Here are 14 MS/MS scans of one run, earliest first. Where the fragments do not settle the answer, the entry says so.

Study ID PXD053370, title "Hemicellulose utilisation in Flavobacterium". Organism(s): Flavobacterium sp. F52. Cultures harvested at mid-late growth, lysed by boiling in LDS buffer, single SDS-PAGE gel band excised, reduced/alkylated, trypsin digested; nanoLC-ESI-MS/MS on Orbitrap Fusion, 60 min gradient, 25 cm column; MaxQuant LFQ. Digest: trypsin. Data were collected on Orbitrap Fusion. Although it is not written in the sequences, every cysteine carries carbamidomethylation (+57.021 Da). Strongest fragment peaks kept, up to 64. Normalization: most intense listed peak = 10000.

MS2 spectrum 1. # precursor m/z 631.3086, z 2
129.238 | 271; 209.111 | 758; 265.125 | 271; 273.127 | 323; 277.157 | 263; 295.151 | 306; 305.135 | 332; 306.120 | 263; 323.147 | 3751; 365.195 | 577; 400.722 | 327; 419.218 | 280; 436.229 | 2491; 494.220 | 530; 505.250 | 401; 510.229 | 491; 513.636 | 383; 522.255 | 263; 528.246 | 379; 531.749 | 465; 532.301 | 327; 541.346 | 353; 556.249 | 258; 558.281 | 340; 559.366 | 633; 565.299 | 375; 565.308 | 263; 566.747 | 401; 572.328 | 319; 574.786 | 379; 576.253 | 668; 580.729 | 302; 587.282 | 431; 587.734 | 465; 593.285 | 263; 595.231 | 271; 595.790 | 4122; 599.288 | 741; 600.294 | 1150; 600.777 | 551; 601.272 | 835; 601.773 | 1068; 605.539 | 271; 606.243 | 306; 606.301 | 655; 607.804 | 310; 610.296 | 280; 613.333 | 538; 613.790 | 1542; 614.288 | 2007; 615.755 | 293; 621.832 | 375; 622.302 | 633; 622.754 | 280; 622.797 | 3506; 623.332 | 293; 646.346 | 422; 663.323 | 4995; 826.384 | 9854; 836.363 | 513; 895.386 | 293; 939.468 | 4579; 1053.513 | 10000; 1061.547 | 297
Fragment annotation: y4 505.250; y5 606.301; y6 663.323; y7 826.384; y8 939.468; y9 1053.513; y10²⁺ 595.790; b3 323.147; b4 436.229; b5 599.288; y10-NH3²⁺ 587.282; b3-H2O 305.135; b3-NH3 306.120; a3 295.151; precursor-H2O²⁺ 622.302; precursor-NH3²⁺ 622.797; int HNI 365.195
Peptide call: AHNIYGTQMAR
Estimated probability: 0.99
PTMs: none | Order taken from the database: Q8-R11

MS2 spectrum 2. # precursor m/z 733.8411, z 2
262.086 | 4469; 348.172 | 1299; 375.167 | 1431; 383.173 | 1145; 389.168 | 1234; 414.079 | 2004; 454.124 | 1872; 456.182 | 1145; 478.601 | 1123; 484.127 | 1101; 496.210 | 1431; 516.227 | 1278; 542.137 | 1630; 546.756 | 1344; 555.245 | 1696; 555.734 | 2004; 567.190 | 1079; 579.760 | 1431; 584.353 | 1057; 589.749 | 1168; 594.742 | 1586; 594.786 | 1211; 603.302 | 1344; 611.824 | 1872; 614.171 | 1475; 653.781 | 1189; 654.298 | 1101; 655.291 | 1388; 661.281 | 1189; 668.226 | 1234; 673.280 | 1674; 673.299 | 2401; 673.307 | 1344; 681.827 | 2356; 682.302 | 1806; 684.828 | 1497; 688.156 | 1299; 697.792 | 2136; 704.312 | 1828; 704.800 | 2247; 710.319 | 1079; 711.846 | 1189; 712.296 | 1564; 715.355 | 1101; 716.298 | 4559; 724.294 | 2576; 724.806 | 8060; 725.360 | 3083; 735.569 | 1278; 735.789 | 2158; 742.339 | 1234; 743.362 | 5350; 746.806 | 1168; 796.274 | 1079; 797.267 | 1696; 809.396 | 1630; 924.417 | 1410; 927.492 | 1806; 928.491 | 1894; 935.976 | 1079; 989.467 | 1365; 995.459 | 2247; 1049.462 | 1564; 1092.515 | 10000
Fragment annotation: y6 809.396; y7 924.417; y8 995.459; y9 1092.515; y9²⁺ 546.756; y10²⁺ 603.302; b2 262.086; b3 375.167; y10-NH3²⁺ 594.786
Peptide call: NM(+15.99)IPADCPYTIR
Estimated probability: 0.90
PTMs: oxidation on M2 | Order taken from the database: N1-M2, C7-R12

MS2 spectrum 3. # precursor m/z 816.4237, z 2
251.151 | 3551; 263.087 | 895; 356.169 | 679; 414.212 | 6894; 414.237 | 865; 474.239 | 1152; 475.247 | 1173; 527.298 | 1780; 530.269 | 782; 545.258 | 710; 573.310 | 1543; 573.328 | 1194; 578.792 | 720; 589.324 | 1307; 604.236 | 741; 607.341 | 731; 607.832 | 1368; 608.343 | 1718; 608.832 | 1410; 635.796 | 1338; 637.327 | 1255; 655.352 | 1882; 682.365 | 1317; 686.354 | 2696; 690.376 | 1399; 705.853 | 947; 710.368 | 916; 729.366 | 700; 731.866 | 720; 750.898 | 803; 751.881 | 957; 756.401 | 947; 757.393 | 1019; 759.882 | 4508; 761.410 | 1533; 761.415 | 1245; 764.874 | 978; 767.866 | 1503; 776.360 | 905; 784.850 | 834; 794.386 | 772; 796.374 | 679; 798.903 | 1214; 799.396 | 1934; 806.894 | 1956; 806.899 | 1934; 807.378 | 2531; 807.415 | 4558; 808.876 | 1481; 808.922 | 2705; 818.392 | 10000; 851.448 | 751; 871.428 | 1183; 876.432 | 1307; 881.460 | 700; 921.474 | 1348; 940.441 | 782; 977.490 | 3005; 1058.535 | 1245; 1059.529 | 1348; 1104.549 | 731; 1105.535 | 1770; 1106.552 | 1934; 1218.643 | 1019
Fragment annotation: y5 589.324; y6 690.376; y7 761.415; y8 876.432; y9 977.490; y10 1105.535; y11 1218.643; y13²⁺ 759.882; b2 251.151; b3 414.212; b4 527.298; b5 655.352; b6 756.401; b7 871.428; b13²⁺ 729.366; precursor-H2O²⁺ 807.415
Peptide call: LHYIQTDATSVLDR
Estimated probability: 0.99
PTMs: none | Order taken from the database: S10-D13
Probably co-isolated: MKVDVHAVNFTVDR, 2+, precursor 815.92. Ions: b4 474.239; y5 637.327; b6 710.368; y8 921.474; y9 1058.535

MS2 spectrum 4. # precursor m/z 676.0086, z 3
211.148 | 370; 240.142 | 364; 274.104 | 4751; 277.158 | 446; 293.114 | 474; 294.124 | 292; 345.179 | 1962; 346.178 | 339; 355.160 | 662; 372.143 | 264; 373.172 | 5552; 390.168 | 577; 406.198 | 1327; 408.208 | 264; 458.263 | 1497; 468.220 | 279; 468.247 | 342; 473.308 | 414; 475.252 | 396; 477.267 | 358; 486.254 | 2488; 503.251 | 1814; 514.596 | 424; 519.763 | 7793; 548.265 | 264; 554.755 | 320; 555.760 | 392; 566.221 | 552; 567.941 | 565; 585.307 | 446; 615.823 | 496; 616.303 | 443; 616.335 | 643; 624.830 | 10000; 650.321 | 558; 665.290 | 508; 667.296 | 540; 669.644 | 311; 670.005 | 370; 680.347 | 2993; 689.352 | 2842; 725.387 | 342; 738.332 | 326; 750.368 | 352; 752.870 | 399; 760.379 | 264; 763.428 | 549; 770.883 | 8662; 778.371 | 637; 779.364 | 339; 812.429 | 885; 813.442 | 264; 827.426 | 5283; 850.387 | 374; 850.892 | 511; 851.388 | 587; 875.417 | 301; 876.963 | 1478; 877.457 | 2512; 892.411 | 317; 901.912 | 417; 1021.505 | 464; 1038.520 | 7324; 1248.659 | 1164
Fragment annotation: y4 473.308; y6 725.387; y7 812.429; y9 1038.520; y9²⁺ 519.763; y11 1248.659; y11²⁺ 624.830; y12²⁺ 689.352; y13²⁺ 770.883; y14²⁺ 827.426; y15²⁺ 876.963; b3 274.104; b4 373.172; b5 486.254; b7 778.371; b8 875.417; y9-NH3 1021.505; y11-H2O²⁺ 615.823; y12-H2O²⁺ 680.347; b4-H2O 355.160; b5-H2O 468.247; a4 345.179; a5 458.263; a7 750.368; precursor-H2O³⁺ 670.005; int YE 293.114; int YEP 390.168; int IYE 406.198; int IYEP 503.251; int PESHD 566.221; int PESHDV 665.290; y15²⁺+i 877.457
Peptide call: SGEVIYEPIPESHDVLNK
Estimated probability: 0.99
PTMs: none | Order taken from the database: S1-E3, P10-E11, H13-D14, V15-K18

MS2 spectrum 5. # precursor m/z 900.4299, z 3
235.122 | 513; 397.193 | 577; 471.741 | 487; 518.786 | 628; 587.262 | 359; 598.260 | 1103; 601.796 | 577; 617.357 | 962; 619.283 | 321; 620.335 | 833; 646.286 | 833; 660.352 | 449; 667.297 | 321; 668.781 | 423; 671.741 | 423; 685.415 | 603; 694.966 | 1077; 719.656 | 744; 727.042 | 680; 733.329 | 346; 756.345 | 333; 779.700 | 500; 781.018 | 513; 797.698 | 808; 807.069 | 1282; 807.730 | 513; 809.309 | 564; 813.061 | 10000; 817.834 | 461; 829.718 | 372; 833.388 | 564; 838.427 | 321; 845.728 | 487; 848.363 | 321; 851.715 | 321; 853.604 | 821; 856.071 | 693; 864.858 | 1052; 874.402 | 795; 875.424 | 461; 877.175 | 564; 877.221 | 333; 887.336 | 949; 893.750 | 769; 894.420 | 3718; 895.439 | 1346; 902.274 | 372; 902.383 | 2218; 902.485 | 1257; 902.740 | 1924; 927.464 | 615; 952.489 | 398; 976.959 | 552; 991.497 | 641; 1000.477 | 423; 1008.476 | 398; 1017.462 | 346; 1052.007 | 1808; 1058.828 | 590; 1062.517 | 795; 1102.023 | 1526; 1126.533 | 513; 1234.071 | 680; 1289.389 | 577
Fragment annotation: y6 617.357; y19²⁺ 1102.023; y21³⁺ 813.061; b5 598.260; b7 848.363; b6-H2O 667.297; precursor-H2O³⁺ 894.420
Peptide call: FDPHTSYFAPEEKDRFDVNISGK
Estimated probability: 0.60

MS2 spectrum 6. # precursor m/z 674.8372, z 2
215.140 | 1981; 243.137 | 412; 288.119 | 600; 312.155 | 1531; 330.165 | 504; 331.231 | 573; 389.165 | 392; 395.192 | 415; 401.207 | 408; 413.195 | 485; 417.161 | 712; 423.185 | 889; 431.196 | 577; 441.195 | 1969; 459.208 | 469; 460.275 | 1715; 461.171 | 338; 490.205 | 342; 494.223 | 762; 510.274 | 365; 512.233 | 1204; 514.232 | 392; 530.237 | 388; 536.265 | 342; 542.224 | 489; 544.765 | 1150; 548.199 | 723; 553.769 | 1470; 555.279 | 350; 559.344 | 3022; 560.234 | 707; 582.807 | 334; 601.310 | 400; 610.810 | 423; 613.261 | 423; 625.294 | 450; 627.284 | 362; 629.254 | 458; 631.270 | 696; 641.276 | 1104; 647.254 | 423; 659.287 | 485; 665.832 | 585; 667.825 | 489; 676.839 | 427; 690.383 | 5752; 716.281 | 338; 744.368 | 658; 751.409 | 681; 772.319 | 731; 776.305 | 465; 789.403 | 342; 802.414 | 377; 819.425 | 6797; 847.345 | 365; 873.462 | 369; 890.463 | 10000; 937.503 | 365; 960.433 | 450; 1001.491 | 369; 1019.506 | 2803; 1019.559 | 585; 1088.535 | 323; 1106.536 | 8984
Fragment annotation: y3 331.231; y4 460.275; y5 559.344; y6 690.383; y7 819.425; y8 890.463; y9 1019.506; y10 1106.536; y10²⁺ 553.769; b3 330.165; b4 459.208; b6 659.287; y7-H2O²⁺ 401.207; y9-H2O 1001.491; y10-H2O 1088.535; y10-H2O²⁺ 544.765; y11-H2O²⁺ 601.310; b3-H2O 312.155; b4-H2O 441.195; b5-H2O 512.233; b6-H2O 641.276; b7-H2O 772.319; a2 215.140; precursor-H2O²⁺ 665.832; int SEA 288.119; int SEAE 417.161; int AEMV 431.196; int EAEM 461.171
Peptide call: EISEAEMVEAIK
Estimated probability: 0.99
PTMs: none | Order taken from the database: E1-I2, A10-K12

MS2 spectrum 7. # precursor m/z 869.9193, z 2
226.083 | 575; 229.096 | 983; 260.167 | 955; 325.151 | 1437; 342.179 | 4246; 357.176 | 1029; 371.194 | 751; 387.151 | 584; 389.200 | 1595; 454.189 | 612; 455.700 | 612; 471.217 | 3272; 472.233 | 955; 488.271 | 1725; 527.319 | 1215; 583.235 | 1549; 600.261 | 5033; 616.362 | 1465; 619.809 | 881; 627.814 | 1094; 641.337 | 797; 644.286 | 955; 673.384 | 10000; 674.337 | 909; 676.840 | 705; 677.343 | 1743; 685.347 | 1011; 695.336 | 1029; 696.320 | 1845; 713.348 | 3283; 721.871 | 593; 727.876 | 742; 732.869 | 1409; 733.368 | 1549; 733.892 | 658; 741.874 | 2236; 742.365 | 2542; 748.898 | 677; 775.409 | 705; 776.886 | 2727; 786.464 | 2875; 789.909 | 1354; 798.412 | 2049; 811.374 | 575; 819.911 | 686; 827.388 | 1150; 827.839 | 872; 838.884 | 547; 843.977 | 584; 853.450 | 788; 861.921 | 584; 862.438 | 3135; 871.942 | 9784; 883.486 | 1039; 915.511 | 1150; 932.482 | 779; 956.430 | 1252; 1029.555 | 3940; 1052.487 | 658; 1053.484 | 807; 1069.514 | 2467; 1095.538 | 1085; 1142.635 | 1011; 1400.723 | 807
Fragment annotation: y8 932.482; y9 1095.538; y11²⁺ 676.840; y13²⁺ 776.886; b4 387.151; b6 644.286
Peptide call: ADEAKEYGMIDEVLR
Estimated probability: 0.90
PTMs: none | Order taken from the database: A1-D2, E3-A4, K5-E6, G8-R15

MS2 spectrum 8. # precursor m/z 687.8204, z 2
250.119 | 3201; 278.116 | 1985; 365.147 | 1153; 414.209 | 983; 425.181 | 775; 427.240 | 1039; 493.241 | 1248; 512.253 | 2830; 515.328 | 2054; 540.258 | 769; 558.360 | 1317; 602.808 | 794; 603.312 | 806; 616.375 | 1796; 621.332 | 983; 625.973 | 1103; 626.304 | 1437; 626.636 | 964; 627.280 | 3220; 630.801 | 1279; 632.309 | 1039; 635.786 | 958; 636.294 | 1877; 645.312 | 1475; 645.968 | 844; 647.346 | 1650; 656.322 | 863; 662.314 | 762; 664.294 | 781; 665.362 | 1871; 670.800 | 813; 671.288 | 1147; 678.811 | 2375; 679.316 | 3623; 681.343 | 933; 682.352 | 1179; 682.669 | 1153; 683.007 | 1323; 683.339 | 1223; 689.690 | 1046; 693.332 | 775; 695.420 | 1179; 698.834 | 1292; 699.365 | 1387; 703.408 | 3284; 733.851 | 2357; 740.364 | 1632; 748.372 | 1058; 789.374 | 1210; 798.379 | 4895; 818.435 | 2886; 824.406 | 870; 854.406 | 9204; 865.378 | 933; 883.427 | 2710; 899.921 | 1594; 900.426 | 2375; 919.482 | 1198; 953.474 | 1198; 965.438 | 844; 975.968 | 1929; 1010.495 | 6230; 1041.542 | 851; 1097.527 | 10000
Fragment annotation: y4 512.253; y5 627.280; y6 740.364; y7 854.406; y8 953.474; y9 1010.495; y10 1097.527; y11²⁺ 630.801; b2 278.116; b3 365.147; y10-H2O²⁺ 540.258; a2 250.119; precursor-H2O²⁺ 678.811; precursor-H2O²⁺+i 679.316
Peptide call: NYSGVNLDSFMK
Estimated probability: 0.99
PTMs: none | Order taken from the database: S9-K12

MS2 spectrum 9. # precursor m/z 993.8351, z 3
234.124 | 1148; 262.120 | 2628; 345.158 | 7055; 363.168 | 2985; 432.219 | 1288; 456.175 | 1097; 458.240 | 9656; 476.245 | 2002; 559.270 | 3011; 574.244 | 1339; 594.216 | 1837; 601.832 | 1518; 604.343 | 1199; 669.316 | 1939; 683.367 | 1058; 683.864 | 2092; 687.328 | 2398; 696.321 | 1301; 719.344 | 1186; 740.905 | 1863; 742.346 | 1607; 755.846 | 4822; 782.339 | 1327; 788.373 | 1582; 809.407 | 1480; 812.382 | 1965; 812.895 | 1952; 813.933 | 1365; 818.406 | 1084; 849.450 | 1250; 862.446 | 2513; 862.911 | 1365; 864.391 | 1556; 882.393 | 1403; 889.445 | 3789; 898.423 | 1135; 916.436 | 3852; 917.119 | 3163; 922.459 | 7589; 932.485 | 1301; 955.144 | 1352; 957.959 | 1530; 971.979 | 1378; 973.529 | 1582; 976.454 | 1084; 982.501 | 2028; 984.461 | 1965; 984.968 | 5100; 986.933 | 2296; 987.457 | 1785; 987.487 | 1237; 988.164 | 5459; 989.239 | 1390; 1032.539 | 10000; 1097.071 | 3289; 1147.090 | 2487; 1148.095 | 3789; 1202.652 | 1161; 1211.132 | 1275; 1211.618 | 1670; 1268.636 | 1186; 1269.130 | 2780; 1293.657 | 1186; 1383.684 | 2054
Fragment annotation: y7 862.446; y9 1032.539; y11 1202.652; y11²⁺ 601.832; y12²⁺ 683.367; y21²⁺ 1147.090; y22²⁺ 1211.132; y23²⁺ 1268.636; y25³⁺ 922.459; b5 559.270; b6 687.328; b7 788.373; b8 916.436; b6-H2O 669.316; b8-H2O 898.423; precursor-NH3³⁺ 988.164; y23²⁺+i 1269.130
Peptide call: TITQDQTQPAAQAM(+15.99)LYGIGLTEEDLKK
Estimated probability: 0.90
PTMs: oxidation on M14 | Order taken from the database: T1-I2, T3-Q4, P9-L15, G17-I18, G19-L20, T21-K27

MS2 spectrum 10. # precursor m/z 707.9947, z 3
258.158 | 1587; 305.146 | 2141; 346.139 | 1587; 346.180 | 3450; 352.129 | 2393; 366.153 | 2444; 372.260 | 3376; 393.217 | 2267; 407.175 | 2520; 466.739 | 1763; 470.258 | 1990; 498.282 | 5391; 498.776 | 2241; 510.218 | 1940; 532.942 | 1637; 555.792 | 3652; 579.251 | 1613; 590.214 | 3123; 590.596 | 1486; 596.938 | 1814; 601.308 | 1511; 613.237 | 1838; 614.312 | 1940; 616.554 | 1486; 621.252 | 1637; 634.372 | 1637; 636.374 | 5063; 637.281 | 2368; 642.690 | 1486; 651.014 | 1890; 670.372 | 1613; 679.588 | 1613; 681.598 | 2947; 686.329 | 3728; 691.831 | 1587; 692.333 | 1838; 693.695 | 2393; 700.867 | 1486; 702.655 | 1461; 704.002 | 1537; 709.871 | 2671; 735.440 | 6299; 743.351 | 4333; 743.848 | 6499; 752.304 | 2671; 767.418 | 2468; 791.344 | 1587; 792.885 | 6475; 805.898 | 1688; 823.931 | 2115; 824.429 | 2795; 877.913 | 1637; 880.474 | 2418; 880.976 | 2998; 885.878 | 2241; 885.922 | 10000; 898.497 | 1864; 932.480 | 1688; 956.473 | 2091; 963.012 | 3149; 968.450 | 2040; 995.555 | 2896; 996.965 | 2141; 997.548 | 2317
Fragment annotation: y3 372.260; y5 636.374; y6 735.440; y7 898.497; y8 995.555; y8²⁺ 498.282; y9²⁺ 555.792; y12²⁺ 743.351; y13²⁺ 792.885; y14²⁺ 885.922; b3 352.129; b5 637.281; b6 752.304; y12²⁺+i 743.848
Peptide call: MGYWVDMEDPYVTYKPK
Estimated probability: 0.99
PTMs: none | Order taken from the database: M1-Y3, M7-E8, T13-Y14, K15-K17

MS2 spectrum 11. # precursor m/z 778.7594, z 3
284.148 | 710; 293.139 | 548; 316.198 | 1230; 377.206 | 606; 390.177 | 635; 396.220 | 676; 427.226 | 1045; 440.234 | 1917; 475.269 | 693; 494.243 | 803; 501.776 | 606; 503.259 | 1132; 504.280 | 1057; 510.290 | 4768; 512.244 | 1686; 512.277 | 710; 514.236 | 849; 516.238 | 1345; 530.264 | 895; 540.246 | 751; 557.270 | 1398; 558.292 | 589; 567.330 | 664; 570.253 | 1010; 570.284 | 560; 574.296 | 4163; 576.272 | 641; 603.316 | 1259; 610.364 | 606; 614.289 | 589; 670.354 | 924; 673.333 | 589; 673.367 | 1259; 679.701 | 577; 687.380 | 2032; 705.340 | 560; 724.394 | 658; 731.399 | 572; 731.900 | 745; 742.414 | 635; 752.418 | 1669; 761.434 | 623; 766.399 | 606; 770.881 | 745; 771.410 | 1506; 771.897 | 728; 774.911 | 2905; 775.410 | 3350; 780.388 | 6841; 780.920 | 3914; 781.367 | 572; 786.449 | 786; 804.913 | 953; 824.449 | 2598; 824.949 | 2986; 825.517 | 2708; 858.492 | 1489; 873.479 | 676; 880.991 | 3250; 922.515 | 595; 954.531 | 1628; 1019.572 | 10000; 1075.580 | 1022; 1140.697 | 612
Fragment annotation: y4 440.234; y7 752.418; y9 922.515; y10 1019.572; y10²⁺ 510.290; y14²⁺ 731.399; y15²⁺ 774.911; y16²⁺ 824.449; y17²⁺ 880.991; y18²⁺ 954.531; b4 427.226; b5 574.296; b6 687.380; b7 786.449; b8 873.479; y5-NH3 494.243; y10-NH3²⁺ 501.776; y15-NH3²⁺ 766.399; b5-NH3 557.270; b6-NH3 670.354; int PGIQ 396.220; y14²⁺+i 731.900; y15²⁺+i 775.410; y16²⁺+i 824.949
Peptide call: QINAFIVSQNSIPGIQLAHAGR
Estimated probability: 0.90
PTMs: none | Order taken from the database: Q1-A4, Q9-I12, G14-I15, Q16-A18, H19-R22

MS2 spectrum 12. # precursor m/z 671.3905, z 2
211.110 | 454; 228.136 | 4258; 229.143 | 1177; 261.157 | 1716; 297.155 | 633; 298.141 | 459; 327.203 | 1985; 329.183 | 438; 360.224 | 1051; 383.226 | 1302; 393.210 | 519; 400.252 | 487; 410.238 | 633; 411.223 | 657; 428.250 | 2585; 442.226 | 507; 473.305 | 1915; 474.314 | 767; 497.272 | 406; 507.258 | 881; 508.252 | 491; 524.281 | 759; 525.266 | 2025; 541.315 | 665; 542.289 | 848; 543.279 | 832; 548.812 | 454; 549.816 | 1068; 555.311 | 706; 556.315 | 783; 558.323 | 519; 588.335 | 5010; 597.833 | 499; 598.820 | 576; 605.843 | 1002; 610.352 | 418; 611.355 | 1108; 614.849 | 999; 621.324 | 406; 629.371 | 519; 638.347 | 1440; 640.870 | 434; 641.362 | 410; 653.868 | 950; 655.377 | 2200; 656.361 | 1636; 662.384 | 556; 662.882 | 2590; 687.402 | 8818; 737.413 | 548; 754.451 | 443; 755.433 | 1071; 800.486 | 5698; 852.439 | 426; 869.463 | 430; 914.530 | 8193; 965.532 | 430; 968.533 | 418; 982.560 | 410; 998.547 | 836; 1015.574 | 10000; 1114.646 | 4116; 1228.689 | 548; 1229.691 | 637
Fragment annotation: y2 261.157; y3 360.224; y4 473.305; y5 588.335; y6 687.402; y7 800.486; y8 914.530; y9 1015.574; y10 1114.646; y11 1228.689; y11²⁺ 614.849; b2 228.136; b3 327.203; b4 428.250; b5 542.289; b6 655.377; b7 754.451; b8 869.463; b9 982.560; y9-NH3 998.547; y11-H2O²⁺ 605.843; b2-NH3 211.110; b4-H2O 410.238; b4-NH3 411.223; b5-H2O 524.281; b5-NH3 525.266; b6-NH3 638.347; b7-NH3 737.413; b8-NH3 852.439; b9-NH3 965.532; precursor-H2O²⁺ 662.384; precursor-NH3²⁺ 662.882; int TNL 329.183; int NLVD 442.226; y11+i 1229.691
Peptide call: LNVTNLVDLVNK
Estimated probability: 0.99
PTMs: none | Order taken from the database: N11-K12

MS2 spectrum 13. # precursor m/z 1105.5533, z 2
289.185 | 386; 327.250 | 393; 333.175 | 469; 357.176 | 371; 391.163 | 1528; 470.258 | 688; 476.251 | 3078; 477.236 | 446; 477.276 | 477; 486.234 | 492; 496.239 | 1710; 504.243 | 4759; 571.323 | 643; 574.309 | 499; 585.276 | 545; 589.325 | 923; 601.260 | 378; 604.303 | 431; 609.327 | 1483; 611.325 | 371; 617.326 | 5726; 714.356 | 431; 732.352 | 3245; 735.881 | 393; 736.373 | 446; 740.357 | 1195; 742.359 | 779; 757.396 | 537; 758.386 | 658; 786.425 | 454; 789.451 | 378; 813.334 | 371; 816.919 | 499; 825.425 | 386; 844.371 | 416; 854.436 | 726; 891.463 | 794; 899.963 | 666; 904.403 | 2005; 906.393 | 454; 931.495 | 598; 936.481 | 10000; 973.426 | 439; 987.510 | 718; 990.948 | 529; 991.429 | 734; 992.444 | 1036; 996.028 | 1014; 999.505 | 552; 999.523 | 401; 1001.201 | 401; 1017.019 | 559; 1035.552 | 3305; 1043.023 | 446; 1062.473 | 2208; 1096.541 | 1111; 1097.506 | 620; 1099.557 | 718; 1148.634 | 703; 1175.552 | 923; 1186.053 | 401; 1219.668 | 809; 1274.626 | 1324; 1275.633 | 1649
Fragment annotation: y3 333.175; y4 496.239; y5 609.327; y6 740.357; y8 936.481; y9 1035.552; y10 1148.634; y11 1219.668; b4 391.163; b5 504.243; b6 617.326; b7 732.352; b9 904.403; b10 991.429; b11 1062.473; b12 1175.552; b13 1274.626; b5-H2O 486.234; b10-H2O 973.426; a5 476.251; precursor-H2O²⁺ 1096.541; b13+i 1275.633
Peptide call: AGFDIIDGDSAIVPVMLYDAK
Estimated probability: 0.99
PTMs: none | Order taken from the database: A1-D4, G8-D9, P14-V15, D19-K21

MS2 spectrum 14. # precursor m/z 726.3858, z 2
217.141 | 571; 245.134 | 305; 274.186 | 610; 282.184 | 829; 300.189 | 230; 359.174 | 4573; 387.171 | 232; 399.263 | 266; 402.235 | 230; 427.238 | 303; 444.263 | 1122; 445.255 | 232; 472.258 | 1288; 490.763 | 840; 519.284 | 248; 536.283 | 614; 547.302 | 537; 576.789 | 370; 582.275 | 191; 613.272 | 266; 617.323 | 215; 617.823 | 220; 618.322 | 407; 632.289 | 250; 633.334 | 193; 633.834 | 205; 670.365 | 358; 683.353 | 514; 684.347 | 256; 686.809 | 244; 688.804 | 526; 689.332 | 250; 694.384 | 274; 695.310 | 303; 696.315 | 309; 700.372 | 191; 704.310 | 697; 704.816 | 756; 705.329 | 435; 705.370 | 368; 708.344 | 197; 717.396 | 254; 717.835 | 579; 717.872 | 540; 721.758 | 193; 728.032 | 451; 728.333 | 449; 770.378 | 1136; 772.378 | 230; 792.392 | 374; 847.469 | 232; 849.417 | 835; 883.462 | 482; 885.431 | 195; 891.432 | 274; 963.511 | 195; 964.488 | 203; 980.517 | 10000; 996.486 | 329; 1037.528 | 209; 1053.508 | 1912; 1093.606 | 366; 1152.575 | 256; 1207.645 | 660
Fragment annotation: y2 274.186; y4 536.283; y5 683.353; y6 770.378; y7 883.462; y8 980.517; y8²⁺ 490.763; y9 1093.606; y9²⁺ 547.302; y10 1207.645; b2 245.134; b3 359.174; b4 472.258; a2 217.141; a4 444.263; precursor-H2O²⁺ 717.396; precursor-NH3²⁺ 717.872
Peptide call: LMNLPISFFDVR
Estimated probability: 0.99
PTMs: none | Order taken from the database: L1-M2, F9-D10, V11-R12